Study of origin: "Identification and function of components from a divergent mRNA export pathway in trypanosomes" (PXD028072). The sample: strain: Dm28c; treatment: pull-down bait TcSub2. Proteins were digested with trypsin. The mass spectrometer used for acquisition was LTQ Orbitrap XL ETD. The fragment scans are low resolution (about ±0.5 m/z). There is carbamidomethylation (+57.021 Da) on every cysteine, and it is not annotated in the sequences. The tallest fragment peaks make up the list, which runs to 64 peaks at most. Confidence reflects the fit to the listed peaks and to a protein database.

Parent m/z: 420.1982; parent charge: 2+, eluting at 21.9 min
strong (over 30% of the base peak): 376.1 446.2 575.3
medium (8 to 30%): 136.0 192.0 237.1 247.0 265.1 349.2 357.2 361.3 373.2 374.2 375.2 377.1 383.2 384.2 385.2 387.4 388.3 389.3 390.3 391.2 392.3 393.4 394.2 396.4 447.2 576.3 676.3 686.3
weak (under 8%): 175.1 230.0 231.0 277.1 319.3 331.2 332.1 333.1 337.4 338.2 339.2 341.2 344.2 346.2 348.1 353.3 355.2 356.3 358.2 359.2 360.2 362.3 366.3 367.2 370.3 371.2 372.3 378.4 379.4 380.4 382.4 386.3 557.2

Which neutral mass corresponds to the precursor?
With 1.00728 as the proton mass, (m/z − 1.00728) × 2 = 838.382 Da.

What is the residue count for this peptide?
The peptide is 7 residues long.

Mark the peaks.
175.1 [y1+] | 237.1 [a2+] | 247.0 [b2-H2O+] | 265.1 [b2+] | 331.2 [y3-H2O+] | 349.2 [y3+] | 376.1 [b3-H2O+] | 377.1 [b3-H2O+ isotope] | 394.2 [b3+] | 446.2 [y4+] | 447.2 [y4+ isotope] | 557.2 [y5-H2O+] | 575.3 [y5+] | 576.3 [y5+ isotope] | 676.3 [y6+]

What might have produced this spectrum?
YTEPSSR (0.95)

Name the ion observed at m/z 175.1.
The ion y1+ gives the peak at m/z 175.1; it corresponds to the last residue (R), charge 1+.